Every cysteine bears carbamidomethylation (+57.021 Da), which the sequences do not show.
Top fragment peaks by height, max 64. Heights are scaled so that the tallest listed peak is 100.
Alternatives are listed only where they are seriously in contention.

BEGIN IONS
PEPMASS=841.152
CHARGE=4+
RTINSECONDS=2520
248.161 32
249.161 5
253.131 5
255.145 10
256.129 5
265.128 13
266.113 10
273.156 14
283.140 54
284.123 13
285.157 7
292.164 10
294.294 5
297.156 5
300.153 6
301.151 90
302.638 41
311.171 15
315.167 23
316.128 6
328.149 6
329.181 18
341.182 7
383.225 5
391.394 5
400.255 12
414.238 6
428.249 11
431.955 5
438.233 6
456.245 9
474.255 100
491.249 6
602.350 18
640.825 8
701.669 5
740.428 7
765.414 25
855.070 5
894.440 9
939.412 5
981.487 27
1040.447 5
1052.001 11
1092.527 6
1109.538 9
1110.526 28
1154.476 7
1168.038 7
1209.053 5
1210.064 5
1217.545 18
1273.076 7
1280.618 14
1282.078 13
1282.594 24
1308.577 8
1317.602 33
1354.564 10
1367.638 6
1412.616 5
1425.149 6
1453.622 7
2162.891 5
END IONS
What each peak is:
474.255	y4
301.151	b3
283.140	b3-18
1317.602	y22^2
248.161	y2
1110.526	y9
981.487	y8
765.414	y6
315.167	internal TNV
602.350	y5
1217.545	y20^2
329.181	internal LTN
311.171	internal LTN-18
1280.618	y11
273.156	a3
1282.078	y21^2
284.123	b3-17
428.249	internal VLTN
1052.001	y17^2
292.164	internal YK
1109.538	y18^2
894.440	y7
456.245	y4-18
1308.577	y22-18^2
640.825	y11^2
1273.076	y21-18^2
285.157	internal NVA
316.128	internal WE
328.149	internal PET
300.153	internal VAE
414.238	b4
491.249	y8^2
1092.527	y9-18
1209.053	y20-17^2
855.070	y21^3
297.156	internal TNV-18
701.669	y17^3
Putative peptide: NSVLTNVAETDDGRFFWEGLESEYKPETK
Reliability: 99%
Modifications: none; Formula: C149H221N37O52; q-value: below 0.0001; Order not fixed by the main ion series: N1-V3, T5-V7, T10-D11, G13-E18, G19-L20, P26-E27, T28-K29

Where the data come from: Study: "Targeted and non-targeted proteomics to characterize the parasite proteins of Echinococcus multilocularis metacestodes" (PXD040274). The sample was sourced from Echinococcus multilocularis. Sample conditions: material: metacestode vesicle tissue; method: nanoLC C18, Q Exactive, data-dependent label-free. The proteins were cleaved with trypsin. Fragmentation mode: HCD.